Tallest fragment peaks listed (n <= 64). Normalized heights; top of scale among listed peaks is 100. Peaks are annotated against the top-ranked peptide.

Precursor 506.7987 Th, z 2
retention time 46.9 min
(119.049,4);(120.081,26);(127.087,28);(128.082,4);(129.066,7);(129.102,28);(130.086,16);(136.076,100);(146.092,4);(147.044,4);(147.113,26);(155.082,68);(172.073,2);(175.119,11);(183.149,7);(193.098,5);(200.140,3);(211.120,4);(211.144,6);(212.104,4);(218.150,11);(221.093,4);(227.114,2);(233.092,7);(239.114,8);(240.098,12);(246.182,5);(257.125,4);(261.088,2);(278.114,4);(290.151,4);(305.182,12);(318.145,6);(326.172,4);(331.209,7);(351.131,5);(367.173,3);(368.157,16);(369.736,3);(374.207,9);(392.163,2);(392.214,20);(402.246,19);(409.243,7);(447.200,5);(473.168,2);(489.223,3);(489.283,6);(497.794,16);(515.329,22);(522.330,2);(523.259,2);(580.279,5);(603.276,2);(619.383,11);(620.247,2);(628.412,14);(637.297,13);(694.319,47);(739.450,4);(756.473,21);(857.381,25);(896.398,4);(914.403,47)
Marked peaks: {"y1": 175.119, "b2-H2O": 239.114, "b2-NH3": 240.098, "b2": 257.125, "y3": 331.209, "b3-H2O": 367.173, "b3-NH3": 368.157, "y4": 402.246, "precursor-H2O 2+": 497.794, "y5": 515.329, "y6": 628.412, "y7-NH3": 739.450, "y7": 756.473}
Potential peptides:
* QQQLLAGVR: 99%
Calculated monoisotopic mass: 1011.5825 Da; Mass error: +0.3 ppm; Bond coverage: 6 of 8; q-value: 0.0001; Protein match: Eukaryotic translation initiation factor 3 subunit L (A0A3Q7IL38); Organism: Solanum lycopersicum; Neutral mass: 1011.583 Da

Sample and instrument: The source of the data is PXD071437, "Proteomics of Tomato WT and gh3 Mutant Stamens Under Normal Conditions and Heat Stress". Sample organism: Solanum lycopersicum. Stamens ground, lysed in SDT buffer, FASP tryptic digestion, nano-UPLC coupled to Q Exactive Plus orbitrap mass spectrometer. Protein digestion was performed with trypsin.